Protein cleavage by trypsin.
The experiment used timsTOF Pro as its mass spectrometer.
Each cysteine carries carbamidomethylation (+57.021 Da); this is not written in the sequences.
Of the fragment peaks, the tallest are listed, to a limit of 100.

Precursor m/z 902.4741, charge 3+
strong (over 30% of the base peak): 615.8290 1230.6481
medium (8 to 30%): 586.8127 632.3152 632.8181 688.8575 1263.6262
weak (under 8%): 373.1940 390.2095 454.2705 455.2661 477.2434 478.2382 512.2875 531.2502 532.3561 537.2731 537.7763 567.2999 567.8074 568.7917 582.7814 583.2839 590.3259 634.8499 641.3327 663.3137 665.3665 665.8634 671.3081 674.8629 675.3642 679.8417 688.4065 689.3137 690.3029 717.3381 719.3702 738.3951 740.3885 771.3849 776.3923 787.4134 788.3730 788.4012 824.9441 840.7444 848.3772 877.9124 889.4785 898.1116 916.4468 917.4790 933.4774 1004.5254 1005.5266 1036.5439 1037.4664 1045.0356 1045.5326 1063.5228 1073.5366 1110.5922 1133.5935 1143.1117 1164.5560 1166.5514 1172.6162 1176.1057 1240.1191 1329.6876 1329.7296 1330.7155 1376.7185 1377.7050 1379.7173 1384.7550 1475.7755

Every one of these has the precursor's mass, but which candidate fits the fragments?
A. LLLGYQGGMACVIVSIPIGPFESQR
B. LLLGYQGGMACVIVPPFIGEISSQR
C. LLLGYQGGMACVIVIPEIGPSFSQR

B
Ion types: b and y; matched: 14 for A, 22 for B and 15 for C.

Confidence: confident
Explained peaks: internal CVI at 373.1940 | y3 at 390.2095 | internal PPFI at 455.2661 | y4 at 477.2434 | internal PPFIG at 512.2875 | y10^2+ at 567.2999 | y5 at 590.3259 | y11^2+ at 615.8290 | internal PPFIGE at 641.3327 | y12^2+ at 665.3665 | y12^2+ 13C at 665.8634 | b6 at 688.4065 | y6 at 719.3702 | y7 at 776.3923 | y8 at 889.4785 | b9 at 933.4774 | b10 at 1004.5254 | b10 13C at 1005.5266 | y9 at 1036.5439 | y20^2+ at 1073.5366 | y10 at 1133.5935 | b11 at 1164.5560 | y11 at 1230.6481 | y23^2+ at 1240.1191 | b12 at 1263.6262 | y12 at 1329.7296 | b13 at 1376.7185 | b14 at 1475.7755